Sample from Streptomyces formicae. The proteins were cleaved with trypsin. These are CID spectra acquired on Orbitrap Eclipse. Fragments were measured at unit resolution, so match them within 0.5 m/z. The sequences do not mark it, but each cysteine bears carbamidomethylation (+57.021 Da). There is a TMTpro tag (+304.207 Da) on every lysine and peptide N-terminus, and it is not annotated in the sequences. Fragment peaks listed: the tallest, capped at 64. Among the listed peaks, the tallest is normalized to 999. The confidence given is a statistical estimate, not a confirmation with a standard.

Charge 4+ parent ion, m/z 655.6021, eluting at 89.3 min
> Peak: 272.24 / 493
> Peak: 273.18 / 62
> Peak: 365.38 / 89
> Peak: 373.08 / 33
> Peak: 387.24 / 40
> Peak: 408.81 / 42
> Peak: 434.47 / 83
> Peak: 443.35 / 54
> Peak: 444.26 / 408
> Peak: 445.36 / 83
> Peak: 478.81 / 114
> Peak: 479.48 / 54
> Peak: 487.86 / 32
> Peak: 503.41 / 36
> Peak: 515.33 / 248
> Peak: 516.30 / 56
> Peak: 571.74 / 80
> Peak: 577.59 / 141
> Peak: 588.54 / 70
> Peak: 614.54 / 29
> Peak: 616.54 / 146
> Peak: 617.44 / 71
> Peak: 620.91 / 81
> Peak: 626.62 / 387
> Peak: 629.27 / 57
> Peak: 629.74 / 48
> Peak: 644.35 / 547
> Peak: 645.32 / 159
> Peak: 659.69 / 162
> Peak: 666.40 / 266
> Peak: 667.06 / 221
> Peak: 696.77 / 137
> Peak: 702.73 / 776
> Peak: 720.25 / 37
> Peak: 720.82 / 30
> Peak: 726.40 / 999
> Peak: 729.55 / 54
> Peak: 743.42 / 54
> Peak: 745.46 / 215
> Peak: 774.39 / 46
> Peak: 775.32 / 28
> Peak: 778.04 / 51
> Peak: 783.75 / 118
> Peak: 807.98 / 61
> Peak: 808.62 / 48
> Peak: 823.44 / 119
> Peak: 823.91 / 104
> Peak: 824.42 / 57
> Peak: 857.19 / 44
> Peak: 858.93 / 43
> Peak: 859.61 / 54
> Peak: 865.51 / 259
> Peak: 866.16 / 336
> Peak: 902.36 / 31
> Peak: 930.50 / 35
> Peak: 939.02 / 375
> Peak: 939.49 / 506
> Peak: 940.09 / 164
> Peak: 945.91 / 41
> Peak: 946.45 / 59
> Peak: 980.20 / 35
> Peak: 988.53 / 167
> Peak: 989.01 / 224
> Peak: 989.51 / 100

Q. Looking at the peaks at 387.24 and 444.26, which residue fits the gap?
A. Delta = 57.02; match: glycine (G) (residue mass 57.02).

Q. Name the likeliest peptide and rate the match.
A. VVLLSSANSRPWDFVEAGDPR [0.99]

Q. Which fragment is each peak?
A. y2 = 272.24 | b4^2+ = 365.38 | y3 = 387.24 | y4 = 444.26 | y4 isotope = 445.36 | b2 = 503.41 | y5 = 515.33 | y5 isotope = 516.30 | a3 = 588.54 | b3 = 616.54 | b3 isotope = 617.44 | y6 = 644.35 | y6 isotope = 645.32 | b10^2+ = 666.40 | y7-NH3 = 726.40 | b4 = 729.55 | y7 = 743.42 | b12^2+ = 807.98 | y14^2+ = 823.44 | y15^2+ = 858.93 | b13^2+ = 865.51 | b14^2+ = 939.49 | y17^2+ = 945.91 | b15^2+ = 989.01

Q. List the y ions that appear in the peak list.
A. y2, y3, y4, y5, y6, y7, y14, y15 and y17.

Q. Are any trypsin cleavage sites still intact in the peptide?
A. No missed cleavages.

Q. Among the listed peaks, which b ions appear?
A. b2, b3, b4, b10, b12, b13, b14 and b15.

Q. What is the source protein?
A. glycerophosphodiester phosphodiesterase (KY5_1352c, A0A291Q3N0), residues 258 to 278.